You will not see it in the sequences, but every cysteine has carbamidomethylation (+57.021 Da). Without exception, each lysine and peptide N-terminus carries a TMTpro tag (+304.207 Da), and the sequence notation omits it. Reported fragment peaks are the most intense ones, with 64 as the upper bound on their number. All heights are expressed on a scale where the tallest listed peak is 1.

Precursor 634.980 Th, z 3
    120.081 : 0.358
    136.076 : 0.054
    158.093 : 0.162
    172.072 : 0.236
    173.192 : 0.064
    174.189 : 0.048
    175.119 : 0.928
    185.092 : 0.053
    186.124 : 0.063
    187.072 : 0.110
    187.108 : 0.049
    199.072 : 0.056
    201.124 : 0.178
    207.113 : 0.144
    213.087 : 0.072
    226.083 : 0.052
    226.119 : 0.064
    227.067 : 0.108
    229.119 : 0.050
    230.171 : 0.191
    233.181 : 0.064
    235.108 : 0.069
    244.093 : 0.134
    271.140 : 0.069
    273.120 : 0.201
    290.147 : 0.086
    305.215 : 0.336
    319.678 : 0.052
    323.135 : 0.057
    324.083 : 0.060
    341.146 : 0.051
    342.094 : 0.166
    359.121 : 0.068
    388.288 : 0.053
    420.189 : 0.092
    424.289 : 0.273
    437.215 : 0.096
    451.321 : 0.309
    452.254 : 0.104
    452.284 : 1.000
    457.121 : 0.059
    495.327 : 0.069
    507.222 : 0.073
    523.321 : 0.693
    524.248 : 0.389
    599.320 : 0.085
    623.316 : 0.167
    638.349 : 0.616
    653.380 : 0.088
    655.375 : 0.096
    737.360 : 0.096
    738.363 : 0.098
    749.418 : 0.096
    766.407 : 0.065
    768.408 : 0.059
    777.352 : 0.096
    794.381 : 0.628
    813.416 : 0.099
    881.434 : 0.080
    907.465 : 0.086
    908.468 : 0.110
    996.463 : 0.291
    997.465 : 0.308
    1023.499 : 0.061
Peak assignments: y1 +R = 175.12, y2 +D = 290.15, y3 +F = 437.22, y4 +S = 524.25, y5 +V = 623.32, y6 +N = 737.36, y7 +G = 794.38, y8 +I = 907.47, b1 +F = 452.28, b2 +A = 523.32, b3 +D = 638.35, b4 +Q = 766.41, b5 +D = 881.43, b6 +D = 996.46, y1-NH3 = 158.09, y2-NH3 = 273.12, y3-NH3 = 420.19, y4-NH3 = 507.22, y7-NH3 = 777.35, a1 = 424.29, a2 = 495.33, internal GN = 172.07, internal AD = 187.07, internal VS = 187.11, internal DI-CO = 201.12, internal SF-CO = 207.11, internal DI = 229.12, internal SF = 235.11, internal DQ = 244.09, internal GNV = 271.14, internal DQD = 359.12, imm(F) = 120.08, cleaved tag = 305.22, b6 isotope = 997.47
Rank 1: FADQDDIGNVSFDR
Probability correct: 99%
Mods: only the fixed ones; Formula: C76[13C]7H124N20[15N]2O29; Calculated monoisotopic mass: 1901.9080 Da; Bond coverage: 13 of 13; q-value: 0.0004; Source protein: Protein phosphatase 6, regulatory subunit 3 (Ppp6r3, A0ABK0LZ23); Protein's organism: Rattus norvegicus; Measured neutral mass: 1901.918 Da; Order not shown by the fragments: none

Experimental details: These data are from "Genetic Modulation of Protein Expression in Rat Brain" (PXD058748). The sample analysed here came from Rattus norvegicus. Sample details: material: whole brain. The proteins were cleaved with trypsin. Mass spectrometer: Orbitrap Fusion. Fragmentation method: HCD.